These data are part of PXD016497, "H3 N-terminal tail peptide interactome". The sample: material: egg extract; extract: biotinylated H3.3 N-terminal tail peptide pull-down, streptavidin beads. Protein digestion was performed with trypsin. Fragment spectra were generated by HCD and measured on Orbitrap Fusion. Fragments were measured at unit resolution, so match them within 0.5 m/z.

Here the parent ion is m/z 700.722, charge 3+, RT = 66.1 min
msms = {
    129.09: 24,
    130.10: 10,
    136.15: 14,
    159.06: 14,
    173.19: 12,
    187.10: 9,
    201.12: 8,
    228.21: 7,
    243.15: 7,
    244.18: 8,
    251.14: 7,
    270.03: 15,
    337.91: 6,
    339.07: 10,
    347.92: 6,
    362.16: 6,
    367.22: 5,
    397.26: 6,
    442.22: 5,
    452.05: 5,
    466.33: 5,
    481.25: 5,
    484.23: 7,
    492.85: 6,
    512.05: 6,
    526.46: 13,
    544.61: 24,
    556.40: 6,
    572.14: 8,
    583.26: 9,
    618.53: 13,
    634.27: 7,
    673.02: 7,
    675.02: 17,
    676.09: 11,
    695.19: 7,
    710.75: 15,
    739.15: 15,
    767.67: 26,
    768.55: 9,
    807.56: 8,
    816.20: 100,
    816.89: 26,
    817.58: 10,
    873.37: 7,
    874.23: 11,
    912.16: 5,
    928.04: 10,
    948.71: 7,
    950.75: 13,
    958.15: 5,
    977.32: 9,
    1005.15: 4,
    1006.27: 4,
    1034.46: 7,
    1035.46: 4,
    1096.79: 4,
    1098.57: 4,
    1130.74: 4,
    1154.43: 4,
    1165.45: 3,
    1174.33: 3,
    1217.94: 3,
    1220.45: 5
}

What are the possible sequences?
AEGPDPGGALALGPSVPIRGIR - 0.99

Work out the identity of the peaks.
173.19 a2 or y3^2+; 201.12 b2; 251.14 y4^2+; 442.22 a5; 484.23 y4-NH3; 526.46 y10^2+; 544.61 y17^3+ or b13-H2O^2+; 583.26 y11^2+; 618.53 y12^2+; 675.02 y13^2+; 710.75 y14^2+; 739.15 y15^2+; 767.67 y16^2+; 816.20 y17^2+; 950.75 y20^2+

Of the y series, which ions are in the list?
y4, y10, y11, y12, y13, y14, y15, y16, y17 and y20.

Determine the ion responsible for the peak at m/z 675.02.
That peak, m/z 675.02, is y13^2+: the last 13 residues (LALGPSVPIRGIR), charge 2+.